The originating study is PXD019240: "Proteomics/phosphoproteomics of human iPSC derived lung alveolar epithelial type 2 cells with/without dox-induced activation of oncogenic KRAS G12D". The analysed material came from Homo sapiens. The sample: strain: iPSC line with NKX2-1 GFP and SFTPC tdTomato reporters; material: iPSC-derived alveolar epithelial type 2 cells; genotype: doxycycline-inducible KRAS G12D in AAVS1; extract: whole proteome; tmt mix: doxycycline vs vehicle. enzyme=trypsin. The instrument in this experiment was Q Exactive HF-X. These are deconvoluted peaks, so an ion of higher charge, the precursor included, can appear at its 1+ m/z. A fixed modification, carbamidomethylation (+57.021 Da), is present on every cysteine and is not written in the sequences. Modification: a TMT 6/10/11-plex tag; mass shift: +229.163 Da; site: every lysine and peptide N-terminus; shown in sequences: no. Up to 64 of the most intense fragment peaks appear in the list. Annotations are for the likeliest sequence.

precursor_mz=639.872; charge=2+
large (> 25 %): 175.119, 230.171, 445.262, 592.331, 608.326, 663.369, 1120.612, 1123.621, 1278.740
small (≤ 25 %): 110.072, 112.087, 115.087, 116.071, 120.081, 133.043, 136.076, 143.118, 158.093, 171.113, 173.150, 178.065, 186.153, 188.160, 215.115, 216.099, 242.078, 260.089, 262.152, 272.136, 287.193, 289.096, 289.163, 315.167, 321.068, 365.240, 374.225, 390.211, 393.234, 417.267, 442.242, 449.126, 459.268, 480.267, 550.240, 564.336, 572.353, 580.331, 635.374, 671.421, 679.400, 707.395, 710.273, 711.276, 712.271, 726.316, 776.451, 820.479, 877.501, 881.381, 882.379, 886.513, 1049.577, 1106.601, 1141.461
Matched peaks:
  1278.740 parent
  230.171 whole tag
  175.119 y1
  608.326 b3
  707.395 b4
  158.093 y1-NH3
  886.513 y9
  877.501 b6
  393.234 b1
  272.136 y3-NH3
  365.240 a1
  820.479 b5
  112.087 imm. R-NH3
  480.267 b2
  679.400 a4
  459.268 y5
  572.353 y6
  580.331 a3
  442.242 y5-NH3
  315.167 internal-SQV
  289.163 y3
  671.421 y7
  215.115 y2-NH3
  136.076 imm. Y
Candidate peptides: {"YSQVLGLGGR": 0.99}
Modifications: only the fixed ones
Share of listed intensity explained: 43%
Bonds covered: 8 of 9
From protein: DNA repair protein XRCC1 (XRCC1, P18887)
Residues: 370-379
Taxon: Homo sapiens
Neutral mass: 1277.729 Da
Stretches of unproven order: none